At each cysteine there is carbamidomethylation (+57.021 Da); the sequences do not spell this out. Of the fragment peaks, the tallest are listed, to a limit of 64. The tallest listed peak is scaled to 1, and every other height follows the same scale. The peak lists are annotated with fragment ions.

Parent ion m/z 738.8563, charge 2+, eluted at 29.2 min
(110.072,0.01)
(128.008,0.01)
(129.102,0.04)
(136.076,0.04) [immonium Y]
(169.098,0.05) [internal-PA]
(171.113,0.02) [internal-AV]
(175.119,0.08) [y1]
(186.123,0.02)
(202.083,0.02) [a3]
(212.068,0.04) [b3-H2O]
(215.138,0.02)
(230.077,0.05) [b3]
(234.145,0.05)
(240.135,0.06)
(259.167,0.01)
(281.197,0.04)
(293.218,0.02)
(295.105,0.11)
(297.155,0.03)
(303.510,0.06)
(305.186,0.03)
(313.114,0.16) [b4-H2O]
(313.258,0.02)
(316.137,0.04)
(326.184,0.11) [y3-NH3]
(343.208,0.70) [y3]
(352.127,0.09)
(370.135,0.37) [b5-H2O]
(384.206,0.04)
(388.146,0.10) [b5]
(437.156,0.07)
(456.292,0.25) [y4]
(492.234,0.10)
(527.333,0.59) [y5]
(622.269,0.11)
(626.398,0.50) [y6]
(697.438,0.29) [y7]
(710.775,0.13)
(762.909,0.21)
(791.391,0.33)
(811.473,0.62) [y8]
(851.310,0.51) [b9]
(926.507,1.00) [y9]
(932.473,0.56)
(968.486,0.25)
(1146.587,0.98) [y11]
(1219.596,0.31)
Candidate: [Formyl]-GGSTGYDNAVALPAR
Match confidence: 90%
Modifications: formylation on the N-terminus
Elemental formula: C62H97N19O23
Monoisotopic mass: 1475.7005 Da
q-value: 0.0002
Observed mass: 1475.698 Da
Order not fixed by the main ion series: G1-S3, P13-A14

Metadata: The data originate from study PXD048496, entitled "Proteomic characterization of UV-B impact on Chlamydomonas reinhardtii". The biological material was derived from Chlamydomonas reinhardtii. Cells disrupted with glass beads; membrane-enriched pellet solubilized in SDS/Laemmli, stacked in NuPAGE gel, in-gel trypsin digestion; nanoLC-MS/MS on a C18 column with 120-min gradient, Q Exactive HF, label-free. Sample details: material: cells, membrane-enriched pellet; treatment: control (UV-B blocked); time: 16 h; medium: High Salt Medium. Digestion of the proteins employed trypsin. Instrument for these spectra: Q Exactive HF.